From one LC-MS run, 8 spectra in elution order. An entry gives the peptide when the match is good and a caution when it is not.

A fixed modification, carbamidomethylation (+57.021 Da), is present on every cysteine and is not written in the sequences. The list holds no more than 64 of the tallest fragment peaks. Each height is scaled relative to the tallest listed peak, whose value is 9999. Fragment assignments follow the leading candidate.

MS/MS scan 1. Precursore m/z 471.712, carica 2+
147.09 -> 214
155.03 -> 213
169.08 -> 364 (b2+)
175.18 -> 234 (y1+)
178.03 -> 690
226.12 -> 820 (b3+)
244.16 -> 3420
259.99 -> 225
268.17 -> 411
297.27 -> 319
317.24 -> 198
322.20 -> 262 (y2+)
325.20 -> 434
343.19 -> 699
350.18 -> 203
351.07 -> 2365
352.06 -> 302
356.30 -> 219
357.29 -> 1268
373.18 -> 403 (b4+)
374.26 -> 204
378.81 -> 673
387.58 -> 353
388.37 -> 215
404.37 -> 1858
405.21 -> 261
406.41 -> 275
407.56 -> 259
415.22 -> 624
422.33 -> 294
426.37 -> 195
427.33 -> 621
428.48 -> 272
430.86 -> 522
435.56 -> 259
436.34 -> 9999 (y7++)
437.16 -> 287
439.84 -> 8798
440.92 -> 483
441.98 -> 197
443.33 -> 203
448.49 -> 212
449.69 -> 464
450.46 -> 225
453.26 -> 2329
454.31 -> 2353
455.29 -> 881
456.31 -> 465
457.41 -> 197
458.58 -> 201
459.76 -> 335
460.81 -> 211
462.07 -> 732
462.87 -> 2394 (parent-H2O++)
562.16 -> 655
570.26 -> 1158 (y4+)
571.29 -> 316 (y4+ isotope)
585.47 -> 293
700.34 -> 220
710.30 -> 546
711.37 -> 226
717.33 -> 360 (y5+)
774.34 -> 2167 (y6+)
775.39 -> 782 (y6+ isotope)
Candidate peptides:
1) APGM(+15.99)TM(+15.99)FR 99%
Calculated mass: 941.4099 Da | Share of listed intensity explained: 33% | Source protein: Probable cytochrome c oxidase subunit 1 (ctaD, P9WP71) | Location: 198-205 | Neutral mass: 941.409 Da

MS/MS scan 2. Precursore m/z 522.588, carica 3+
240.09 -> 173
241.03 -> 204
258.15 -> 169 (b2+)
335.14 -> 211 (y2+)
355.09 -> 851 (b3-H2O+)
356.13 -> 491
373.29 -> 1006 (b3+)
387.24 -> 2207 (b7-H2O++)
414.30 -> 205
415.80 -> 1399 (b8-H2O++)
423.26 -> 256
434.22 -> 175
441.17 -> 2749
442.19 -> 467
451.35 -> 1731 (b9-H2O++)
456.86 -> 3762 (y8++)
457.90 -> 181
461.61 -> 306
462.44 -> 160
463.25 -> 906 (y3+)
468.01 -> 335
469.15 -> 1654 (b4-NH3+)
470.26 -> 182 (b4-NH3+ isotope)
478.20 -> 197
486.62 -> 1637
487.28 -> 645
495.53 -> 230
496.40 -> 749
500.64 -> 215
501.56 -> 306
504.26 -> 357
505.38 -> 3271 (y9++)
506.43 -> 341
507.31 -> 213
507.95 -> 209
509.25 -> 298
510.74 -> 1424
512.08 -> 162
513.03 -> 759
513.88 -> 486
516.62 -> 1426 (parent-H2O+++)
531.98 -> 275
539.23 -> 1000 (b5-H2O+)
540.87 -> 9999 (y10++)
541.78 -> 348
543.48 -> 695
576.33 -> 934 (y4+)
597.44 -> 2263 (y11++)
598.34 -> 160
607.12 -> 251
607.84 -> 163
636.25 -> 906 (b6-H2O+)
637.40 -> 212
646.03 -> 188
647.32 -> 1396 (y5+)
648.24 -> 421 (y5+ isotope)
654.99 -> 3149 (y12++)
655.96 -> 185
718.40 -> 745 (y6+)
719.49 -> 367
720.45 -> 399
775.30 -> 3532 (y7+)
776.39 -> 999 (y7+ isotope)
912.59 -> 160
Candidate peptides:
1) QEDIAPHGAALQCR 99%
Calculated mass: 1564.7416 Da | Share of listed intensity explained: 72% | Neutral mass: 1564.742 Da

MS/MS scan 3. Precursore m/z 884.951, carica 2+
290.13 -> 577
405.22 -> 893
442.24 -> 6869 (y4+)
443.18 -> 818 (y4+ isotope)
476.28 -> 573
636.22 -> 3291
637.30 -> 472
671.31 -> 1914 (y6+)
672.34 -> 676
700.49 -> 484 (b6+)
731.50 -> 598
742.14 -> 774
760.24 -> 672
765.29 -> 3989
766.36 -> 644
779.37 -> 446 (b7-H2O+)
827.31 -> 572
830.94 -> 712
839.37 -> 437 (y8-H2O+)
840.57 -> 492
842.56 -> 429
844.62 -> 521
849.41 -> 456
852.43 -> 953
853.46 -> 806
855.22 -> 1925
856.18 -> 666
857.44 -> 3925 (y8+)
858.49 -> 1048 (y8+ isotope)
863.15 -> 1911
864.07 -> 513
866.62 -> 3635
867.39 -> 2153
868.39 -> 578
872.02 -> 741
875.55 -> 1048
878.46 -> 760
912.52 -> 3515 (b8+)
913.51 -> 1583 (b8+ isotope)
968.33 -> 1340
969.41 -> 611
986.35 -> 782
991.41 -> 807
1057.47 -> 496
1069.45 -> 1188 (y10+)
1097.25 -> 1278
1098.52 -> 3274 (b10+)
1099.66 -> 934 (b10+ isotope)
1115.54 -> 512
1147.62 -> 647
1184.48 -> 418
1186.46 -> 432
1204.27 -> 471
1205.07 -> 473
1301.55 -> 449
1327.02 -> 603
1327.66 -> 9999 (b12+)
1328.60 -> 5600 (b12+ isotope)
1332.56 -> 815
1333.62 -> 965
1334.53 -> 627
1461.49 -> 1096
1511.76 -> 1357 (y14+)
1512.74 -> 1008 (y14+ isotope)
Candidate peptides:
1) TRPVFVPDADNDPVAR 90%
Calculated mass: 1767.8904 Da | Share of listed intensity explained: 50% | Source protein: UPF0182 protein Rv3193c (Rv3193c, P9WFL3) | Location: 87-102 | Neutral mass: 1767.887 Da

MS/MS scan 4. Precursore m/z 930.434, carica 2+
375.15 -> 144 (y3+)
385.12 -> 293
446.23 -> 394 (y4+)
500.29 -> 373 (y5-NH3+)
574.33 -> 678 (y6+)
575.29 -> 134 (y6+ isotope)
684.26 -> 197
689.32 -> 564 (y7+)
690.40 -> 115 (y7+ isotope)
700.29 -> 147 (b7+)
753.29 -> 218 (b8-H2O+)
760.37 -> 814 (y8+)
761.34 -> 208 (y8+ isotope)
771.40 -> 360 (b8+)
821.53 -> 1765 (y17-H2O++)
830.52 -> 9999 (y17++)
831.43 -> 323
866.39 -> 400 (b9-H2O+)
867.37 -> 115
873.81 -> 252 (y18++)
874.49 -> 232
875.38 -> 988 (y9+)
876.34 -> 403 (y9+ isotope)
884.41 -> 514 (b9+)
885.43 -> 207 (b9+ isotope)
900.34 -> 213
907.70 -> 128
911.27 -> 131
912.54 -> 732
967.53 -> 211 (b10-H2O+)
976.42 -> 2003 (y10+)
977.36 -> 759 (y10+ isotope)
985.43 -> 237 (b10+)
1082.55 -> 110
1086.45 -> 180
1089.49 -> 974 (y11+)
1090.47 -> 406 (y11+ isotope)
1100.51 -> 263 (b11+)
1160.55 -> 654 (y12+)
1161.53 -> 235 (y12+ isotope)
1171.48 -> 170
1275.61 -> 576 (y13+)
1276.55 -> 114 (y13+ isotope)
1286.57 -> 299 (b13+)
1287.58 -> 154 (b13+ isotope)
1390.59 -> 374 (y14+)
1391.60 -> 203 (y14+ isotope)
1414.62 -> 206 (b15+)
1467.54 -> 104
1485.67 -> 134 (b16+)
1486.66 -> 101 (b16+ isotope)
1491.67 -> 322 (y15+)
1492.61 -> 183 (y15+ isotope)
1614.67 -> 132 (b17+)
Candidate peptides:
1) LSPATDDALTDADGAAEAR 99%
Calculated mass: 1858.8545 Da | Share of listed intensity explained: 90% | Source protein: Uncharacterized lipoprotein Rv2585c (Rv2585c, P9WL77) | Location: 357-375 | Neutral mass: 1858.853 Da

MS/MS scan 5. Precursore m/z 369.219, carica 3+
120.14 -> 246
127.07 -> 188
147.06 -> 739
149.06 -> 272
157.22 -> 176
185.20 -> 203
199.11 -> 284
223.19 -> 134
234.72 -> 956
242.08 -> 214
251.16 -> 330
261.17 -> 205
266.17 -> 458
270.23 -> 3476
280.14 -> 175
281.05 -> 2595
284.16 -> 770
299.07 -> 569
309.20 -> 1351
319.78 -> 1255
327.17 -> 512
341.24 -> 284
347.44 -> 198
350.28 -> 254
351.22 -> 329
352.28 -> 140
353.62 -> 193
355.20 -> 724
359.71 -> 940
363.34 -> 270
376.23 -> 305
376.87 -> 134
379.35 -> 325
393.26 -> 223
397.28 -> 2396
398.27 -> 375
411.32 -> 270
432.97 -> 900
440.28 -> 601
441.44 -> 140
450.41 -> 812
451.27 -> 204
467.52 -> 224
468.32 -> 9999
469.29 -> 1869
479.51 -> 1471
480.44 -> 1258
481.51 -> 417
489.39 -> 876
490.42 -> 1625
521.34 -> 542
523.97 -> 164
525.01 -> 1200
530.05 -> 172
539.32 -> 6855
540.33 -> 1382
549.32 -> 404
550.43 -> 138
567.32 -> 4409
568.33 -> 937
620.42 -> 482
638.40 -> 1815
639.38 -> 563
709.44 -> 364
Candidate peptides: no reliable match
Neutral mass: 1104.635 Da

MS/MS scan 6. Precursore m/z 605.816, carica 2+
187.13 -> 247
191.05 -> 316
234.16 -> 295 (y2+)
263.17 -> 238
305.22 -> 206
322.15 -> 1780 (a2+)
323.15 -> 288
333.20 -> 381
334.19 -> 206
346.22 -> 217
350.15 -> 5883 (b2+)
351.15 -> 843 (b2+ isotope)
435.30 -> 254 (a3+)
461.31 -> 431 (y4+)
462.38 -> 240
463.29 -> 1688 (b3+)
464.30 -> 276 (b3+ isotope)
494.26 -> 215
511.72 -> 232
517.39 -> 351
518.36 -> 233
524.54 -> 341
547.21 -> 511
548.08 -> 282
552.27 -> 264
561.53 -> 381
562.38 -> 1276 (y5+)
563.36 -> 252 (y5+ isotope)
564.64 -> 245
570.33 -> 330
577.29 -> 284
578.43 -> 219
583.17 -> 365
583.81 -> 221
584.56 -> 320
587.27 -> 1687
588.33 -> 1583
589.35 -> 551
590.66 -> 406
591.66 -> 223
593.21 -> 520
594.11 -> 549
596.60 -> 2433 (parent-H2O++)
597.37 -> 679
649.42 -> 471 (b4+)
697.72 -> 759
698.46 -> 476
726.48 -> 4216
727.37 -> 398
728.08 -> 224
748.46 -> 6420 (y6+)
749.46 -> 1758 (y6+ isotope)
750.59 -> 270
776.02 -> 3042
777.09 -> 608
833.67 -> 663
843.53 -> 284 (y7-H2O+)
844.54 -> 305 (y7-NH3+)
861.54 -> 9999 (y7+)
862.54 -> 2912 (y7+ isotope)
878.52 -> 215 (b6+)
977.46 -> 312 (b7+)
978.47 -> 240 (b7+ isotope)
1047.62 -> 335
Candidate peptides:
1) YWIWTQVSK 99%
Calculated mass: 1209.6182 Da | Share of listed intensity explained: 61% | Neutral mass: 1209.617 Da

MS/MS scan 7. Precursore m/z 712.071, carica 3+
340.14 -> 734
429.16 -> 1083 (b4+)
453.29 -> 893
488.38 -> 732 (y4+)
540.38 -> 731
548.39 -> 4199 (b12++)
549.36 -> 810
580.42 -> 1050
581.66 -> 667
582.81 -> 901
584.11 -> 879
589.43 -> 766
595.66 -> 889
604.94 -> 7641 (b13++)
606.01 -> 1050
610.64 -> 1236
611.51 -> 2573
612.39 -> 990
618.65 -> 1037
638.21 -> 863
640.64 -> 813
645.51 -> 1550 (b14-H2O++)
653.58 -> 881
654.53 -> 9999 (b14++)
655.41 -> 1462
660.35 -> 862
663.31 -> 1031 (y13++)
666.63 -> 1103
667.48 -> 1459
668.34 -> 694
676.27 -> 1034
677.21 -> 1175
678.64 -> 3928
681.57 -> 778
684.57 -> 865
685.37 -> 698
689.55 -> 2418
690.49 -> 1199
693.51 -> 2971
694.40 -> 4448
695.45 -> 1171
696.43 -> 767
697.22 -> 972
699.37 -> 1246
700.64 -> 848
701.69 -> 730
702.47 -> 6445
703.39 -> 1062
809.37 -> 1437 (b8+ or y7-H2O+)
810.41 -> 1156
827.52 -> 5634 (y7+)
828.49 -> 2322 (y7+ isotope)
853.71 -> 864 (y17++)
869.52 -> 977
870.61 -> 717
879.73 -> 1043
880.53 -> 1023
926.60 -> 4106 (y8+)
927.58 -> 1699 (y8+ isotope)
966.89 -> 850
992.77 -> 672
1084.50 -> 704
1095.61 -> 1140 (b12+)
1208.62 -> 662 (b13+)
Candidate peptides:
1) QTAQPLGIASGALVIPELAER 90%
Calculated mass: 2133.1794 Da | Share of listed intensity explained: 41% | Source protein: Uncharacterized MFS-type transporter Rv2994 (Rv2994, P9WJW7) | Location: 143-163 | Neutral mass: 2133.191 Da

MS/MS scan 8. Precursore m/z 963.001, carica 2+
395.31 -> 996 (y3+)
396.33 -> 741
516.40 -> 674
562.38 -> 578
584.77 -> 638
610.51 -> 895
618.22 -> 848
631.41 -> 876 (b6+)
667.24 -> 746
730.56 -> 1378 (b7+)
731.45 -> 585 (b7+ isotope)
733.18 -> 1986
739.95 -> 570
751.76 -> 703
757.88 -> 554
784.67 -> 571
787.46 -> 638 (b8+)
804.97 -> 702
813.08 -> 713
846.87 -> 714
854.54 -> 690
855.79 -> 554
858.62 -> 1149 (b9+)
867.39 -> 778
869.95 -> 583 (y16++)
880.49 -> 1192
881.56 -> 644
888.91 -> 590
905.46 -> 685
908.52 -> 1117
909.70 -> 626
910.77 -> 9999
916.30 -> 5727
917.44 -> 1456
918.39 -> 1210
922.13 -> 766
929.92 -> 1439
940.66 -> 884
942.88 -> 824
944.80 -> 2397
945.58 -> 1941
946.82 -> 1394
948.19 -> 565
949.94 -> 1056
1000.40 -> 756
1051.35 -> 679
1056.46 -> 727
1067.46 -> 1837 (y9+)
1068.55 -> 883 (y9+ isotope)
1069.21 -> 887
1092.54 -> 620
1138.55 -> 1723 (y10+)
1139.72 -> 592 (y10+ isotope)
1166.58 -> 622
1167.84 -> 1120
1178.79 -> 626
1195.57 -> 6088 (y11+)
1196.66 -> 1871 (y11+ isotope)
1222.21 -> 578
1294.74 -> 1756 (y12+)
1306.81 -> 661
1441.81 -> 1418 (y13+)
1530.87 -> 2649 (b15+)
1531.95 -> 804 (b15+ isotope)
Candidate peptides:
1) ADIALFVGADTDELVFTK 90%
Calculated mass: 1923.9830 Da | Share of listed intensity explained: 32% | Source protein: Probable cysteine desulfurase (csd, P9WQ69) | Location: 80-97 | Neutral mass: 1923.987 Da

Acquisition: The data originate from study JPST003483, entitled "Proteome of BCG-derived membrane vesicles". Taxonomy: Mycobacterium tuberculosis variant bovis BCG. Peptides were produced with trypsin as the protease. Spectra from LTQ Orbitrap Velos Pro. Fragment m/z values are accurate only to about 0.5.